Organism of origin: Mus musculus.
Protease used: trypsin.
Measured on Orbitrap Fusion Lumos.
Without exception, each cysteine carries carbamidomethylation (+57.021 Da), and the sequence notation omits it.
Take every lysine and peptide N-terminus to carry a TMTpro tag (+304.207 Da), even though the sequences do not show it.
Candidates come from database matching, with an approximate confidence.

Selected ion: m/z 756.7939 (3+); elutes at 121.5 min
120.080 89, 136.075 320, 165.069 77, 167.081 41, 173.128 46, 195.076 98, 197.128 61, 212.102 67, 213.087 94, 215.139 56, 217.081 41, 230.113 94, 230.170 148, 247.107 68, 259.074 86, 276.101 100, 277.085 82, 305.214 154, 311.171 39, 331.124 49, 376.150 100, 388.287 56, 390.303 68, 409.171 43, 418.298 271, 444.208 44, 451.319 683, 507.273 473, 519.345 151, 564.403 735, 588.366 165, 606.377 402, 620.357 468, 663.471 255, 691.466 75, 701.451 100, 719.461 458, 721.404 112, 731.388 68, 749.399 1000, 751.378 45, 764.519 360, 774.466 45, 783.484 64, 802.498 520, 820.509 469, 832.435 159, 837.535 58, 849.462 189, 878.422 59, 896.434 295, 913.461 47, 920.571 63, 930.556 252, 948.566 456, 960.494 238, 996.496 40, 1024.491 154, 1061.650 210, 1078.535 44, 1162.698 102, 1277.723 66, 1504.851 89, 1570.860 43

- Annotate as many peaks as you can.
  {"y1": 451.319, "y2": 564.403, "y3": 663.471, "y4": 764.519, "b1": 418.298, "b2": 519.345, "b3": 606.377, "b4": 719.461, "b5": 820.509, "b6": 948.566, "b7": 1061.650, "b8": 1162.698, "b9": 1277.723, "b11": 1504.851, "b3-H2O": 588.366, "b4-H2O": 701.451, "b5-H2O": 802.498, "b6-H2O": 930.556, "a1": 390.303, "a4": 691.466, "a6": 920.571, "int. LT-H2O": 197.128, "int. TQ-H2O": 212.102, "int. LT": 215.139, "int. TD": 217.081, "int. TQ": 230.113, "int. TDN": 331.124, "int. LTDN": 444.208, "tag ion": 305.214}

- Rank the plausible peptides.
  ITSLTQLTDNLTVLK, probability 99%

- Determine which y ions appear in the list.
  y1, y2, y3 and y4.

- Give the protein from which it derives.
  E3 ubiquitin-protein ligase TRIM32 (Trim32, Q8CH72), residues 71 to 85.